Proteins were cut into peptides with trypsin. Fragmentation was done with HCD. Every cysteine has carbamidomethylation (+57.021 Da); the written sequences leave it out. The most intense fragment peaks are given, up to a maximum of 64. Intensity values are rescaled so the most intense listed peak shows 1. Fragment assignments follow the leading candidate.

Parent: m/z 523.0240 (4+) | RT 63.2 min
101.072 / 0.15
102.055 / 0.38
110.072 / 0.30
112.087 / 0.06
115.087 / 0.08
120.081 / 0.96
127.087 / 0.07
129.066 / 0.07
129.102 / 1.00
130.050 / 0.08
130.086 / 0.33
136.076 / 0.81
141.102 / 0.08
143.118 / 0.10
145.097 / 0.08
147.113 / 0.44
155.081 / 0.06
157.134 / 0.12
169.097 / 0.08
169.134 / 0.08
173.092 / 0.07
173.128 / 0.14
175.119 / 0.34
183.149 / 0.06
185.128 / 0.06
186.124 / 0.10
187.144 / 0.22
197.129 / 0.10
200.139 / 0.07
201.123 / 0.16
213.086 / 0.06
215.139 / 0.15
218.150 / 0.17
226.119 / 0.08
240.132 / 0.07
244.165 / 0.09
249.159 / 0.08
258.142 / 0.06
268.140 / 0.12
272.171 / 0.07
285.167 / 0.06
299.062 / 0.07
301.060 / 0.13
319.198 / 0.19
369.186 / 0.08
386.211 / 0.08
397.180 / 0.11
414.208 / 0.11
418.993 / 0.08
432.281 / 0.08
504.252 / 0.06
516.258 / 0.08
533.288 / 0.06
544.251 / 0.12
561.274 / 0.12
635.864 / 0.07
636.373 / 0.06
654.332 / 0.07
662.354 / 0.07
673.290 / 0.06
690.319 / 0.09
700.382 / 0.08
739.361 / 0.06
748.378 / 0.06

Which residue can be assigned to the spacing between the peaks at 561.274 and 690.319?
The spacing comes out at 129.045. That corresponds to glutamate (E), residue mass 129.043.

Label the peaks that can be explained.
  147.113 y(1)
  218.150 y(2)
  319.198 y(3)
  432.281 y(4)
  635.864 y(10) 2+
  700.382 y(11) 2+
  285.167 b(2)
  414.208 b(3)
  561.274 b(4)
  690.319 b(5)
  129.102 y(1)-H2O
  130.086 y(1)-NH3
  200.139 y(2)-H2O
  201.123 y(2)-NH3
  268.140 b(2)-NH3
  397.180 b(3)-NH3
  544.251 b(4)-NH3
  673.290 b(5)-NH3
  739.361 b(11)-NH3 2+
  101.072 a(1)
  386.211 a(3)
  145.097 internal TA-CO
  155.081 internal TA-H2O
  173.092 internal TA
  187.144 internal IT-CO
  197.129 internal IT-H2O
  215.139 internal IT
  102.055 immonium E
  112.087 immonium R-NH3
  120.081 immonium F
  136.076 immonium Y

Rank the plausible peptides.
QREFEEYIRDKYITAK
Posterior probability: 99%
Other contenders: none close

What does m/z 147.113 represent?
The identity of the m/z 147.113 peak is y(1): the last residue (K), charge 1+.